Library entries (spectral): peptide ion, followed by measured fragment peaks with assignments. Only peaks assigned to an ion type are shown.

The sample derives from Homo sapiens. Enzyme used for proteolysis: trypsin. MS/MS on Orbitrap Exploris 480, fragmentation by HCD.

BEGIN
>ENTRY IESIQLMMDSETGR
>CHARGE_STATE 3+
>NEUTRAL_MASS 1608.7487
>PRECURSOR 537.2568
x=173.128; intensity=26; id=internal-SI-CO
x=175.119; intensity=30; id=y1
x=201.124; intensity=29; id=internal-SI
x=215.139; intensity=26; id=a2
x=242.150; intensity=22; id=internal-IQ
x=243.133; intensity=18; id=b2
x=312.154; intensity=19; id=b3-H2O
x=330.163; intensity=25; id=b3
x=333.186; intensity=29; id=y3
x=462.224; intensity=22; id=y4
x=549.260; intensity=93; id=y5
x=571.302; intensity=28; id=b5
x=664.285; intensity=80; id=y6
x=777.314; intensity=25; id=y7-H2O
x=795.325; intensity=100; id=y7
x=926.371; intensity=30; id=y8
END
Confidence in the match: almost certain, 99%